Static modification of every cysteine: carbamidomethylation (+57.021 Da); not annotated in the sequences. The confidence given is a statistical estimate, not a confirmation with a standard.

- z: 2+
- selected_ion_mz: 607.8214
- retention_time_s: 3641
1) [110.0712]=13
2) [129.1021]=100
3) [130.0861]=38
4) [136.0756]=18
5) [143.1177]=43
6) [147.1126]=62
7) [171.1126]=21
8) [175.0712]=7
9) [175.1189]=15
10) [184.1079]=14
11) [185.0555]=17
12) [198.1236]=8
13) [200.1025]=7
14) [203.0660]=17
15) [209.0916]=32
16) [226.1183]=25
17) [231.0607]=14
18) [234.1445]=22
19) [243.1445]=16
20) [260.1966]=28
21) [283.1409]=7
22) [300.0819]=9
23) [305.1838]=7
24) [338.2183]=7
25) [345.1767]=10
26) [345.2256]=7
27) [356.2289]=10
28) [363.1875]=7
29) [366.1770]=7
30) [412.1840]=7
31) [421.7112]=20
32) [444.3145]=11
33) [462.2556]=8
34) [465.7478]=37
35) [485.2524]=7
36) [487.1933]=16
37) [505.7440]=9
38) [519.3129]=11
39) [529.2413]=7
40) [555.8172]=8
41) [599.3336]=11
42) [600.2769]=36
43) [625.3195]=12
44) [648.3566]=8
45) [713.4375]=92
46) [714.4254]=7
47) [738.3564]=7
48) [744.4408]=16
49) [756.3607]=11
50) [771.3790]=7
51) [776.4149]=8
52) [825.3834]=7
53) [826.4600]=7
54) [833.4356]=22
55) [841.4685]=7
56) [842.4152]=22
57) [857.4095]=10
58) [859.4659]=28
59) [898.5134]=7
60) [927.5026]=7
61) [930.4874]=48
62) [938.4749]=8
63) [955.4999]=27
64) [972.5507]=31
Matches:
- GLNPGQETLASK 99%
Mods: none | Formula: C51H87N15O19 | Theoretical neutral mass: 1213.6303 Da | Explained intensity: 38% | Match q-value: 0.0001 | From protein: Small kinetochore-associated protein (Knstrn, Q9D9Z1)
Identified fragments:
129.1021 → y(1)-H2O
130.0861 → y(1)-NH3
143.1177 → a(2)
147.1126 → y(1)
171.1126 → b(2)
234.1445 → y(2)
283.1409 → PGQ internal
305.1838 → y(3)
412.1840 → PGQE internal
465.7478 → y(9)++
519.3129 → y(5)
648.3566 → y(6)
776.4149 → y(7)
833.4356 → y(8)
930.4874 → y(9)

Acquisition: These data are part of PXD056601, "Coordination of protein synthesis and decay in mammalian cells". Sample: Mus musculus. Protein digestion was performed with trypsin. The mass spectrometer used was Orbitrap Exploris 480, with HCD as the fragmentation method.